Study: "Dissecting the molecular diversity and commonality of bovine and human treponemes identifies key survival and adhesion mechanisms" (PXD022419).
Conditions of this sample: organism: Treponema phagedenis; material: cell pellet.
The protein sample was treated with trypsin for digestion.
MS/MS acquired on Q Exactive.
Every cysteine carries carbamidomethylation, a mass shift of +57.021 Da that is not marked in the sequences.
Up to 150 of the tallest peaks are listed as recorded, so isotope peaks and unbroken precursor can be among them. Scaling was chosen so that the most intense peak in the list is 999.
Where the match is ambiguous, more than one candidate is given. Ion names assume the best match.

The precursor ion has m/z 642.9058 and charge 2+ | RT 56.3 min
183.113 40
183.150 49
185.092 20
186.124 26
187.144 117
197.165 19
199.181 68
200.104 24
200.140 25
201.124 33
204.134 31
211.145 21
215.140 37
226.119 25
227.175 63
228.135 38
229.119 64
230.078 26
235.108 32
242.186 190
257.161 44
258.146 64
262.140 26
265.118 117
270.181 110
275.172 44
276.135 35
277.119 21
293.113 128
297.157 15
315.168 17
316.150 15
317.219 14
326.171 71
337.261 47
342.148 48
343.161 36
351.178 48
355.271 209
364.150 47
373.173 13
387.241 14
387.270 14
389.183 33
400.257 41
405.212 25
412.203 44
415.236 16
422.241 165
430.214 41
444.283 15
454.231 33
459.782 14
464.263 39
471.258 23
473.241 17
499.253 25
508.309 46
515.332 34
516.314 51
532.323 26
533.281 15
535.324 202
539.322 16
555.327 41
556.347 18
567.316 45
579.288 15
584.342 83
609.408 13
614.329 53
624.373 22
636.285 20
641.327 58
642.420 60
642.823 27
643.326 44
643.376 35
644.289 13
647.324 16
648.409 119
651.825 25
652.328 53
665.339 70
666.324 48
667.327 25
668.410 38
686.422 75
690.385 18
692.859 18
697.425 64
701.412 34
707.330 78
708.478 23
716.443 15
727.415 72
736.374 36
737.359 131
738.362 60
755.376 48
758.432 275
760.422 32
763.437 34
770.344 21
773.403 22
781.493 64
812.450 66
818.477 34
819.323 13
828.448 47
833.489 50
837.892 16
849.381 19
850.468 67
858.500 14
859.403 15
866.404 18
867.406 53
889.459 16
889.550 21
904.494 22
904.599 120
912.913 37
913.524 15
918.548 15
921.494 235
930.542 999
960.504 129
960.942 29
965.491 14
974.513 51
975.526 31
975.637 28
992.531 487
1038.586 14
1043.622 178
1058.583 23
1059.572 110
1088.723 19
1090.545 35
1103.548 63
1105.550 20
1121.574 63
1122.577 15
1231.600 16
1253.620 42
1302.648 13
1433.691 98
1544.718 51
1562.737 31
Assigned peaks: 204.134 = y2; 317.219 = y3; 516.314 = y5; 686.422 = y7; 833.489 = y8; 930.542 = y9; 1043.622 = y10; 242.186 = b2; 355.271 = b3; 186.124 = y2-H2O; 337.261 = b3-H2O; 415.236 = internal IPFG; 614.329 = internal PFGIAQ
Peptide call: LKIPFGIAQIGK (99%)
Modified residues: none; Monoisotopic mass: 1283.7965 Da; Error: +0.4 ppm; Bonds covered: 7 of 11; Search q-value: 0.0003; Neutral mass: 1283.797 Da; Order not fixed by the main ion series: L1-K2, G6-I7, A8-Q9, G11-K12
Likely co-fragmented peptide: YEAYGWQVLR [z=2] - 293.113 = b2; 364.150 = b3; 387.270 = y3; 515.332 = y4; 701.412 = y5; 758.432 = y6; 921.494 = y7; 992.531 = y8; 1121.574 = y9